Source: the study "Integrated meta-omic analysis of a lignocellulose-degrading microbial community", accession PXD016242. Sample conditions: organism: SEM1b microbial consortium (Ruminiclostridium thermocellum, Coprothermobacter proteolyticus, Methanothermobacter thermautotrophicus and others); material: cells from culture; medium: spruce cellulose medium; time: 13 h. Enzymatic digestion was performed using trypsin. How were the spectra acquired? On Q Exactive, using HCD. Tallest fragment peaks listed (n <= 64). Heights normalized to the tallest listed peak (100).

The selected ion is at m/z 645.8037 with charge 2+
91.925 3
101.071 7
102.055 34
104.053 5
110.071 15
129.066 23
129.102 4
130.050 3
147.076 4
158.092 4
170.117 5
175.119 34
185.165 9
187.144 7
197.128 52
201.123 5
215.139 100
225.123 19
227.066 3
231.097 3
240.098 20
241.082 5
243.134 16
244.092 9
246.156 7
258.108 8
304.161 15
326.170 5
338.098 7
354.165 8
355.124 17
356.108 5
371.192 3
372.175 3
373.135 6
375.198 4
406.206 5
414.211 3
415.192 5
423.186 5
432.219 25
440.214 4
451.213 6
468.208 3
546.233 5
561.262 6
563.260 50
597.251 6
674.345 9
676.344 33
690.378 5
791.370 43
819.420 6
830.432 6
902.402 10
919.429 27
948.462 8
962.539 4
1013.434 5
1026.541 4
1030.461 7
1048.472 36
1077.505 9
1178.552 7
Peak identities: 175.119 [y1]; 304.161 [y2]; 432.219 [y3]; 563.260 [y4]; 676.344 [y5]; 791.370 [y6]; 919.429 [y7]; 1048.472 [y8]; 243.134 [b2]; 372.175 [b3]; 158.092 [y1-NH3]; 414.211 [y3-H2O]; 415.192 [y3-NH3]; 546.233 [y4-NH3]; 902.402 [y7-NH3]; 451.213 [y7-H2O(2+)]; 1030.461 [y8-H2O]; 225.123 [b2-H2O]; 354.165 [b3-H2O]; 597.251 [b5-H2O]; 102.055 [a1]; 215.139 [a2]; 240.098 [internal-EQ-H2O]; 244.092 [internal-QD]; 258.108 [internal-EQ]; 355.124 [internal-EQD-H2O]; 371.192 [internal-IEQ]; 373.135 [internal-EQD]; 101.071 [Q immonium]; 104.053 [M immonium]
Possible sequences:
* EIEQDIMQER (0.99)
Modifications: none | Monoisotopic mass: 1289.5922 Da | Error: +0.5 ppm | Explained intensity: 69% | Cleavages seen: 8 of 9 | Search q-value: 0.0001 | Species: Coprothermobacter proteolyticus | Neutral mass: 1289.593 Da